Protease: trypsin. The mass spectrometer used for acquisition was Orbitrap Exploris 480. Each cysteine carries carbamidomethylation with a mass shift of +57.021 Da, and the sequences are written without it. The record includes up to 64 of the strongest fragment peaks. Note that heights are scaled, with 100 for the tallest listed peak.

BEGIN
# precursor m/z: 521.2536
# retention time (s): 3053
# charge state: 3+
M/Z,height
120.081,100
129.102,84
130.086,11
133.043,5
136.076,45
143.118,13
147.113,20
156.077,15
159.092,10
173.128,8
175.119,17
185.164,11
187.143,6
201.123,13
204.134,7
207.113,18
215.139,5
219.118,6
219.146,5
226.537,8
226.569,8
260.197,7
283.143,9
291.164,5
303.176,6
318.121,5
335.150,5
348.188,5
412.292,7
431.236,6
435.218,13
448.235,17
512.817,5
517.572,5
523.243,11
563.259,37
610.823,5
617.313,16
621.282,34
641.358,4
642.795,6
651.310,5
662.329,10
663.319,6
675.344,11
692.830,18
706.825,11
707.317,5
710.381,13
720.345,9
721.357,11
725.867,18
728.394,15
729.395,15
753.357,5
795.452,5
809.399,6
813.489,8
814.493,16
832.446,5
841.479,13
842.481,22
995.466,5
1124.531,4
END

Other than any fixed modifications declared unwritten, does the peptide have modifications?
No, none.

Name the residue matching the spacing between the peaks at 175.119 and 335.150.
The spacing comes out at 160.031. That corresponds to cysteine (C) with carbamidomethylation, residue mass 160.031.

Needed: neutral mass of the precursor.
By the relation M = (m/z − 1.00728) × 3, M is 1560.739 Da.

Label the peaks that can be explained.
120.08 [immonium F]; 133.04 [immonium C(cam)]; 136.08 [immonium Y]; 175.12 [y1]; 283.14 [a2]; 318.12 [y2-17]; 335.15 [y2]; 448.24 [y3]; 563.26 [y4]; 617.31 [y10-18^2]; 662.33 [y5]; 753.36 [b6]; 809.40 [y6]; 995.47 [y8]

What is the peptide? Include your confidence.
  FYKQGEFVDLCR, probability 99%

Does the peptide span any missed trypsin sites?
The sequence shows 1: after K3.